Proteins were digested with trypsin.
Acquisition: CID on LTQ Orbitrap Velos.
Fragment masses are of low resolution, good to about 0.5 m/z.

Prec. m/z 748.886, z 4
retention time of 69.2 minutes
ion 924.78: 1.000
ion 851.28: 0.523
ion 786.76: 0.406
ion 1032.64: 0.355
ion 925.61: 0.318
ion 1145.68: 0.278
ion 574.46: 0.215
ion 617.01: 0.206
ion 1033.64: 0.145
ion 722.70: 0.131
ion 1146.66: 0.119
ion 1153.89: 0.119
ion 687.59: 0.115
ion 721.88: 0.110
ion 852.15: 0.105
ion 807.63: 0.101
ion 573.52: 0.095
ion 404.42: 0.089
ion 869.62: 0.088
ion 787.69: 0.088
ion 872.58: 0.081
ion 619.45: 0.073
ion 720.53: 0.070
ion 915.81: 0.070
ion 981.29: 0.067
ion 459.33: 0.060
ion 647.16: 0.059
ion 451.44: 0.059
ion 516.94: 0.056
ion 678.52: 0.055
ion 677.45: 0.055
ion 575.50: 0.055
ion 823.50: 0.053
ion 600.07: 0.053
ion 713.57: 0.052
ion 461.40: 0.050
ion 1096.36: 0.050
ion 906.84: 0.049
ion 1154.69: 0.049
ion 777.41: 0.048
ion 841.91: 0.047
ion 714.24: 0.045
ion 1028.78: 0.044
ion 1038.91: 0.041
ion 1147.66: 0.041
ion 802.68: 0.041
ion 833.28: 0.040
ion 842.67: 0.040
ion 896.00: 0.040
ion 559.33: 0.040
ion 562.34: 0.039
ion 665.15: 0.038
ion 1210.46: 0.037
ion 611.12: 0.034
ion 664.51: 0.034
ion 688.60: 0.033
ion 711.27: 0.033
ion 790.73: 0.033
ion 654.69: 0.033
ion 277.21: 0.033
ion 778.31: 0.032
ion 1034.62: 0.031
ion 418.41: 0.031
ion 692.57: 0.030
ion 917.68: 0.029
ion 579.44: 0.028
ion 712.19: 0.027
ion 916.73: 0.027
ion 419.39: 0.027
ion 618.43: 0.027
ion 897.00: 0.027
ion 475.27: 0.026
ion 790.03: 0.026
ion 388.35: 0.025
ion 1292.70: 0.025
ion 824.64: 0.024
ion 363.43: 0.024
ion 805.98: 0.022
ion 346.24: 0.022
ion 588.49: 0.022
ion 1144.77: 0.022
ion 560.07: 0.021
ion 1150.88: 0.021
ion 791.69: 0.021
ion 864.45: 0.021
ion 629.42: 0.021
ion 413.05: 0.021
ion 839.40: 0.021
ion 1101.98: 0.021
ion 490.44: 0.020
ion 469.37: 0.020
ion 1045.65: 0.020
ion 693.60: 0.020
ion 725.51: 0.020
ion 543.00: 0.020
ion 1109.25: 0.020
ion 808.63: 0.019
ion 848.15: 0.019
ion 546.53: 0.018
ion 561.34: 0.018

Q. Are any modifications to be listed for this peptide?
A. Yes, modified as follows: an iTRAQ 8-plex tag on the N-terminus.

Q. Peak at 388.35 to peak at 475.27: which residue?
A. Observed difference: 86.92. Matching residue: serine (S). Residue mass: 87.03.

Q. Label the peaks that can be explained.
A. y3 at 388.35; y4 at 475.27; y5 at 588.49; y6 at 725.51; y11++ at 664.51; y12++ at 721.88; y13++ at 786.76; y14++ at 851.28; y15++ at 924.78; y15+++ at 617.01; y19++ at 1153.89; b1 at 404.42; b2 at 461.40; b3 at 574.46; b4 at 687.59; b5 at 802.68; b6 at 917.68; b7 at 1032.64; b8 at 1145.68; b8++ at 573.52; b9 at 1292.70; b3 13C at 575.50; b4 13C at 688.60; b7 13C at 1033.64; b8 13C at 1146.66

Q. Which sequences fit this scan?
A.
#1 [iTRAQ8plex]-VGIIDDDIFEEDENFLVHLSNVR	near certain

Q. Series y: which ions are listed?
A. y3, y4, y5, y6, y11, y12, y13, y14, y15 and y19.

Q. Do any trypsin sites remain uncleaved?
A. Count: 0.

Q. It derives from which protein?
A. Sodium/calcium exchanger 1 (Slc8a1, Q01728, Rattus norvegicus), residues 474 to 496; number of other genes with the same peptide: 1.